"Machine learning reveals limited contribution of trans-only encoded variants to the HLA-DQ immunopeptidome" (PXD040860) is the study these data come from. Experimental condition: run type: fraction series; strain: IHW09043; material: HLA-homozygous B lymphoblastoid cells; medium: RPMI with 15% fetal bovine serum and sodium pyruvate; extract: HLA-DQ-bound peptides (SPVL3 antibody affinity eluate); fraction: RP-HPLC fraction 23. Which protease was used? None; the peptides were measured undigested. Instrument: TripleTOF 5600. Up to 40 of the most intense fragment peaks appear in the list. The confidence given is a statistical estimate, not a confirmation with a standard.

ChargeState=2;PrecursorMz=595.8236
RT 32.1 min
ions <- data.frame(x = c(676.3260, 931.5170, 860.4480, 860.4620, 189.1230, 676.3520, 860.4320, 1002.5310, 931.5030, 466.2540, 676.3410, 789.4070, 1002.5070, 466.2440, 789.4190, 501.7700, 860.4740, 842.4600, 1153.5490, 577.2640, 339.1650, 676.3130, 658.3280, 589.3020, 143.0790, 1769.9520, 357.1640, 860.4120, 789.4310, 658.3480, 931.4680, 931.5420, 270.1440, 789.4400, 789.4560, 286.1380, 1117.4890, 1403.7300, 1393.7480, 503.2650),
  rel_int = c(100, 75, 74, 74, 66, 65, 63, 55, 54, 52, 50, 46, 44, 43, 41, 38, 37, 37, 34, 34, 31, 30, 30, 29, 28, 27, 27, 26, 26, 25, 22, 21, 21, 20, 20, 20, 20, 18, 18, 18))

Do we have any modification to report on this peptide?
No, none.

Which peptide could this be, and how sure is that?
SPTAYGVIAAAAV
Probability correct: 99%
Other candidates: n/a

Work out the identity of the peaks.
y2	189.1230
internal-PTA	270.1440
b3	286.1380
b4-H2O	339.1650
b4	357.1640
b6	577.2640
internal-PTAYGV	589.3020
b7-H2O	658.3280
b7	676.3260
b8	789.4190
b9-H2O	842.4600
b9	860.4480
b10	931.5030
b11	1002.5310

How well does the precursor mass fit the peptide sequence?
Against the calculated m/z of 595.8244, the error is -1.4 ppm.

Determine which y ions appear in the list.
y2.

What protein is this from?
CD320 antigen (CD320, Q9NPF0), residues 225 to 237.

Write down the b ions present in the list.
b3, b4, b6, b7, b8, b9, b10 and b11.